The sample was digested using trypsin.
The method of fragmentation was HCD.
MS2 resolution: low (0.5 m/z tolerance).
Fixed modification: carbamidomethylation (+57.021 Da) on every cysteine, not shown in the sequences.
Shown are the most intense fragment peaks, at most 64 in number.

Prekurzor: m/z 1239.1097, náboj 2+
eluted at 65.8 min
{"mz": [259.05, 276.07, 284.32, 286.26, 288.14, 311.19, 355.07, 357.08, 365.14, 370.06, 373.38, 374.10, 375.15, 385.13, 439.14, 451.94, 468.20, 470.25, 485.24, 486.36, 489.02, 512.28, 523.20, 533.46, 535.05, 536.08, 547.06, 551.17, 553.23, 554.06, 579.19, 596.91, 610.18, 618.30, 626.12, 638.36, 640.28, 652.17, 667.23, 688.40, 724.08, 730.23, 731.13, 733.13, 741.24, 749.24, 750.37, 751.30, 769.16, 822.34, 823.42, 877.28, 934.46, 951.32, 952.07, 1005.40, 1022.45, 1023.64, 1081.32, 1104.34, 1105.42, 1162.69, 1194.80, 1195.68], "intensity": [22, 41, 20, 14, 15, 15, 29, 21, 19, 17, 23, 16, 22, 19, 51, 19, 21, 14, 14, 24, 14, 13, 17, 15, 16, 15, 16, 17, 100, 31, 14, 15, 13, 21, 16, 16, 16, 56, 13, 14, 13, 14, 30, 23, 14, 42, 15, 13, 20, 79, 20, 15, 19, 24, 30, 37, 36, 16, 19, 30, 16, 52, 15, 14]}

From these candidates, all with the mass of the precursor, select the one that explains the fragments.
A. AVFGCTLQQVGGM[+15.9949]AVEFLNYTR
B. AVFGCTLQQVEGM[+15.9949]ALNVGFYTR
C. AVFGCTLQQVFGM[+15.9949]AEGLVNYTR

AVFGCTLQQVFGM[+15.9949]AEGLVNYTR, listed as C.

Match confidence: 90%
Ions assigned: 276.07 = y2+ | 439.14 = y3+ | 553.23 = y4+ | 652.17 = y5+ | 822.34 = y7+ | 951.32 = y8+ | 1022.45 = y9+ | 375.15 = b4+ | 535.05 = b5+ | 749.24 = b7+ | 877.28 = b8+ | 1005.40 = b9+ | 1104.34 = b10+ | 259.05 = y2-NH3+ | 357.08 = b4-H2O+ | 554.06 = y4+ M+1 | 750.37 = b7+ M+1 | 823.42 = y7+ M+1 | 1023.64 = y9+ M+1 | 1105.42 = b10+ M+1